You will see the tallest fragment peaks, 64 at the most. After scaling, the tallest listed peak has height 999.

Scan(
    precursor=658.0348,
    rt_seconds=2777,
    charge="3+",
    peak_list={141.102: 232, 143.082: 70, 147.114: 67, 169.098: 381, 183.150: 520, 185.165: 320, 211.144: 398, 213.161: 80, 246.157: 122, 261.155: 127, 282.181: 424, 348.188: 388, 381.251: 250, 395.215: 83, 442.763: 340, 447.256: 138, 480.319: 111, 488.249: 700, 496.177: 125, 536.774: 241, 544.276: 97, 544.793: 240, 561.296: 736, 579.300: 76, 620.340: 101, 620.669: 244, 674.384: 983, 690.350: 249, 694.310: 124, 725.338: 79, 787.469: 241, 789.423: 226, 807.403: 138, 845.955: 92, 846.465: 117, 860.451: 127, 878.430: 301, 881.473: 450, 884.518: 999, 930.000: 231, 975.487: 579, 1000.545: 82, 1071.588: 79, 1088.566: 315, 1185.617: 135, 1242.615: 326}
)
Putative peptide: LPALVVHGDADPLINVSGGK
P(correct): 99%
Alternatives: -
Theoretical neutral mass: 1971.0789 Da
Precursor error: +1.8 ppm
Share of listed intensity explained: 74%
From protein: Alpha/beta hydrolase (RAM_35650, A0A9R0P3H1)
Protein's organism: Amycolatopsis mediterranei
Residues the ladder does not order: D9-D11
Peak annotations:
y1 147.114
y3 261.155
y4 348.188
y5 447.256
y6 561.296
y7 674.384
y9 884.518
y9^2 442.763
y13 1242.615
y14^2 690.350
y16^2 789.423
y17^2 845.955
y18^2 881.473
y19^2 930.000
y19^3 620.340
b2 211.144
b3 282.181
b8 787.469
b11 1088.566
b11^2 544.793
b12 1185.617
y6-17 544.276
a2 183.150
PA-28 internal 141.102
PA internal 169.098
LV-28 internal 185.165
LV internal 213.161
PALV internal 381.251
PALVV internal 480.319

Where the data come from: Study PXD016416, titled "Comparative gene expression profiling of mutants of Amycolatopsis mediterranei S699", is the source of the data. Sample source (organism): Amycolatopsis mediterranei S699. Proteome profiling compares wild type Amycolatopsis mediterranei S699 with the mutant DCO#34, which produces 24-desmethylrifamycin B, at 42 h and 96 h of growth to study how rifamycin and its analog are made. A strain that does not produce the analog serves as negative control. Recorded for this sample: material: cells. Digestion protease: trypsin. MS/MS acquired on Q Exactive.